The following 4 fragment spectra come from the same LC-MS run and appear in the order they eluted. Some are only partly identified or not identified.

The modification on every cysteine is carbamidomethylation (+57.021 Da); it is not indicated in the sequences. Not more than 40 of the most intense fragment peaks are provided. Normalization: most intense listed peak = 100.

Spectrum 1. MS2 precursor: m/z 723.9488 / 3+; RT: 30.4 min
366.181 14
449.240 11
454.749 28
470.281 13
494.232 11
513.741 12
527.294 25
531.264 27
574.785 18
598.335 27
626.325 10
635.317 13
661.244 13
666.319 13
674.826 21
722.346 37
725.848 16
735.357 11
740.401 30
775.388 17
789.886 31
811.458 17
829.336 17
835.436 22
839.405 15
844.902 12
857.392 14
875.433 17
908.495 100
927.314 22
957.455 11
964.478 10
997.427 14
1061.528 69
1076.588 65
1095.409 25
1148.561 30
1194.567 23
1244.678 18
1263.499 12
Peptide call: no reliable match

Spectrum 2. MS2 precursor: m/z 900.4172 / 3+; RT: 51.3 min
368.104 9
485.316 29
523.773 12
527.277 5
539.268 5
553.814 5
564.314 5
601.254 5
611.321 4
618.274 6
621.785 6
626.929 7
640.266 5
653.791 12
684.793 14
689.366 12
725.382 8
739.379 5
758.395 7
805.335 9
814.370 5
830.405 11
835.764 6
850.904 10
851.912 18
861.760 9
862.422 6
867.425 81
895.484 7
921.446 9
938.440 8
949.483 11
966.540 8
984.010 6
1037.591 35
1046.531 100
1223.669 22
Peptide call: DSAS(ph)PSTSSFCLGVSVAASSHVPIQK
Match confidence: 35%
Other contenders: DSASPS(ph)TSSFCLGVSVAASSHVPIQK, 5%; DS(ph)ASPSTSSFCLGVSVAASSHVPIQK, 5%; DSASPSTSS(ph)FCLGVSVAASSHVPIQK, 5%; none of these, 50%
Localization is not certain.
Matched peaks (top candidate): 485.316: y4 | 895.484: y8 | 966.540: y9 | 1037.591: y10 | 1223.669: y12

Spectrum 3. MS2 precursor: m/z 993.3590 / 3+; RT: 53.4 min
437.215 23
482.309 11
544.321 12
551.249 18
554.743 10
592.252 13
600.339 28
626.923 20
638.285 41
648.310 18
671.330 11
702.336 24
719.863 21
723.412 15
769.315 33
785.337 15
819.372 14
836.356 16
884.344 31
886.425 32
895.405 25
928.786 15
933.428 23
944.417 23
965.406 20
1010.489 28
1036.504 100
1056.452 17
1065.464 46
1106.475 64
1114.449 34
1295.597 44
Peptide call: unassigned

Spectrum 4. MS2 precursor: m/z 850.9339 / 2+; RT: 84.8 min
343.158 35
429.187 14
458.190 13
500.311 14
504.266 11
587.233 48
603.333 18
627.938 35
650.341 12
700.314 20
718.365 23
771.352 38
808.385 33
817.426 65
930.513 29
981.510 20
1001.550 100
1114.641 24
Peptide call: WDGARNAILTQWNR
Match confidence: 60%
Other contenders: none of these, 40%
Matched peaks: 817.426: y6 | 930.513: y7 | 1001.550: y8 | 700.314: b6 | 771.352: b7 | 429.187: internal QWN

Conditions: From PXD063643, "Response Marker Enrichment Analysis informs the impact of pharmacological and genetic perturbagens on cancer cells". Species sampled: Homo sapiens. This study builds and validates an enrichment method, Response Marker Enrichment Analysis, for inferring the effects of drugs on cancer cells from proteomics data. In this phosphoproteomics set, three acute myeloid leukaemia cell lines (P31/FUJ, MV4-11, HL-60) were treated with cytarabine for 2, 6 or 24 hours or left as controls, in triplicate, to build compound activity marker signatures. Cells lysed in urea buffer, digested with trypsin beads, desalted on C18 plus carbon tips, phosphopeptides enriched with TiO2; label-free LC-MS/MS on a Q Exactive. Sample conditions: strain: P31/FUJ; material: acute myeloid leukaemia cell line cells; health: acute myeloid leukaemia; treatment: cytarabine; dose: 2 µM; time: 24 h; extract: phosphopeptide enrichment (TiO2). The protease here was trypsin. MS used: Q Exactive.